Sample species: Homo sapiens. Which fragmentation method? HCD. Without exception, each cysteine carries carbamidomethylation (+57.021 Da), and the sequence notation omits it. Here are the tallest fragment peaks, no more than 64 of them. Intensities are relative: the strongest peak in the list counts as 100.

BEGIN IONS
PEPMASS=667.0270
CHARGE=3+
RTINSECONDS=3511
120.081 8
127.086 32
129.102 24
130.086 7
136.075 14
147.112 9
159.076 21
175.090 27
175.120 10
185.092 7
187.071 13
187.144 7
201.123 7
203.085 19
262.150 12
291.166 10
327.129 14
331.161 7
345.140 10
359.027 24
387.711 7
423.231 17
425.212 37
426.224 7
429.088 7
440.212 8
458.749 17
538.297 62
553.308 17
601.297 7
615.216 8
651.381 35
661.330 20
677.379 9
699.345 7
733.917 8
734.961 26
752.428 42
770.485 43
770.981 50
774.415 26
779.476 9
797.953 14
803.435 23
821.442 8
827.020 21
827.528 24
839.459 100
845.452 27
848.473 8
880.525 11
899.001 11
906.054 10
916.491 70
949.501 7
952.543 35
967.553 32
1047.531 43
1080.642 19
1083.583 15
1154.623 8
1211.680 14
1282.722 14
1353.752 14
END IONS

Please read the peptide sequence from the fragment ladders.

The precursor appears at m/z 667.0270 with charge 3+; its neutral mass is 1998.059 Da.

y series, read from the C-terminus, beginning at water plus a proton (19.018):
y1 175.120: +156.102 = R
y2 262.150: +87.030 = S
y3 425.212: +163.062 = Y
y4 538.297: +113.085 = L/I
y5 651.381: +113.084 = L/I
y6 752.428: +101.047 = T
y7 839.459: +87.031 = S
y8 952.543: +113.084 = L/I
y9 1083.583: +131.040 = M
y10 1154.623: +71.040 = A
Step from the last y ion to MH+: 844.44 = an open gap

With a proton (1.007) as the starting point, the b ladder from the N-terminus reads:
b? 661.330: +660.323 = an open gap
b? 774.415: +113.085 = L/I
b? 845.452: +71.037 = A
b? 916.491: +71.039 = A
b? 1047.531: +131.040 = M

Partial sequence: <660.323>LAAMLSTLLYSR. Leu and Ile weigh the same, so both are written L.

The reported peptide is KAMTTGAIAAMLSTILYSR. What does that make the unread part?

660.323 = KAMTTGA (calculated 660.326)
The peptide's calculated mass is 1998.064 Da.

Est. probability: 99%
Peak labels: 136.075 Imm-Y, 159.076 int(TG), 175.090 int(AM-CO), 175.120 y_1, 201.123 int(LS), 203.085 int(AM), 262.150 y_2, 331.161 int(TTGA), 387.711 b_8++, 423.231 b_9++, 425.212 y_3, 458.749 b_10++, 538.297 y_4, 651.381 y_5, 661.330 b_7, 752.428 y_6, 774.415 b_8, 821.442 y_7-H2O, 839.459 y_7, 845.452 b_9, 916.491 b_10, 952.543 y_8, 1047.531 b_11, 1083.583 y_9, 1154.623 y_10